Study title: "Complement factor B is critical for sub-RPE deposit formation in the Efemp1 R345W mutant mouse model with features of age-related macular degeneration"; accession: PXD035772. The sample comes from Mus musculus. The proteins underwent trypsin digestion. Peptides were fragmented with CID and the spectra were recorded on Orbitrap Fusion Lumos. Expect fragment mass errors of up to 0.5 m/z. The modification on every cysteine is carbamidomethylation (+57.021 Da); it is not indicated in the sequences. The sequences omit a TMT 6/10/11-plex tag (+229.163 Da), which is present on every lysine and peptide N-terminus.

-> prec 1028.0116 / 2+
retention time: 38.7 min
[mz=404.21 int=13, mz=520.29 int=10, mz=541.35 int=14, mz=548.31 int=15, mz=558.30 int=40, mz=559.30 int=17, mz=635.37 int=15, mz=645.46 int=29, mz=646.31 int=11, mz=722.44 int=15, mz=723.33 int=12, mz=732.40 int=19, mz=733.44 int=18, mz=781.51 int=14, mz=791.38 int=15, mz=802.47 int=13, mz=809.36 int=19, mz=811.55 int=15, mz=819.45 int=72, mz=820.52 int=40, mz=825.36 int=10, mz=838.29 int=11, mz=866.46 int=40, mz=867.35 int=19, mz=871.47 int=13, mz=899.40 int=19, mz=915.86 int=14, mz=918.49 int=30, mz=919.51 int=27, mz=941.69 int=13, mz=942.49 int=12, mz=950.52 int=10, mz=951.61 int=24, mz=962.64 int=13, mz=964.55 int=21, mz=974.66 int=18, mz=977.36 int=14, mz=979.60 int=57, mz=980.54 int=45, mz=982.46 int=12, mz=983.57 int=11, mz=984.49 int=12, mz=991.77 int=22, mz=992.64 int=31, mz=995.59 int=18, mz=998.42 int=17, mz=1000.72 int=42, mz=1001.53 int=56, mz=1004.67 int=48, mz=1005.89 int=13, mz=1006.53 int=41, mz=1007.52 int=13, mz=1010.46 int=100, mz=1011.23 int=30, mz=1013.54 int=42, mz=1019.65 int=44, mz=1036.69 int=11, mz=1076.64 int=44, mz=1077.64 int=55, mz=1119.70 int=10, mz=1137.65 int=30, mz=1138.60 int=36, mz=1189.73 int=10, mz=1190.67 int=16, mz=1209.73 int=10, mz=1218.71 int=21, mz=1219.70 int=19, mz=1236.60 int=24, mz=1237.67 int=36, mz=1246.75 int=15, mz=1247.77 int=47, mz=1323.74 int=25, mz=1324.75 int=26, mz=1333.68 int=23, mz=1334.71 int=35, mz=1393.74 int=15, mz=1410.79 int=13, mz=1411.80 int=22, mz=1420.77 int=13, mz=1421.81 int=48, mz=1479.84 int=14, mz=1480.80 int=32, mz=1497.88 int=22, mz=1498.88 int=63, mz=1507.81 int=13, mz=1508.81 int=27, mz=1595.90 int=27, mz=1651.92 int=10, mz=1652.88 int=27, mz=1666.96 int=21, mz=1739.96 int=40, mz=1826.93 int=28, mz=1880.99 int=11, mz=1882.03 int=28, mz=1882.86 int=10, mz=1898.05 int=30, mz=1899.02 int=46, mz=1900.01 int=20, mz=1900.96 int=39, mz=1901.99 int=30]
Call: SSGSSSSGLGTVSSSPASQR, probability 99%
Modifications: only the fixed ones; Chemical formula: C78[13C]4H140N25[15N]O35; Mass error: +0.4 ppm; Cleavages seen: 14 of 19; From protein: Histone lysine demethylase PHF8 (Phf8, Q80TJ7); Position in protein: 754-773; Taxon: Mus musculus; Neutral mass: 2054.009 Da
Identified fragments:
* 404.21 = b2+
* 520.29 = a4+
* 541.35 = y5-NH3+
* 548.31 = b4+
* 558.30 = y5+
* 559.30 = y5+ iso1
* 635.37 = b5+
* 645.46 = y6+
* 646.31 = y6+ iso1
* 722.44 = b6+
* 732.40 = y7+
* 781.51 = a7+
* 791.38 = b7-H2O+
* 802.47 = y8-NH3+
* 809.36 = b7+
* 819.45 = y8+
* 820.52 = y8+ iso1
* 866.46 = b8+
* 867.35 = b8+ iso1
* 918.49 = y9+
* 951.61 = a9+
* 979.60 = b9+
* 980.54 = b9+ iso1
* 1036.69 = b10+
* 1076.64 = y11+
* 1119.70 = b11-H2O+
* 1137.65 = b11+
* 1189.73 = y12+
* 1218.71 = b12-H2O+
* 1219.70 = b12-H2O+ iso1
* 1236.60 = b12+
* 1246.75 = y13+
* 1323.74 = b13+
* 1333.68 = y14+
* 1410.79 = b14+
* 1420.77 = y15+
* 1479.84 = b15-H2O+
* 1497.88 = b15+
* 1507.81 = y16+
* 1651.92 = y18+
* 1880.99 = b19+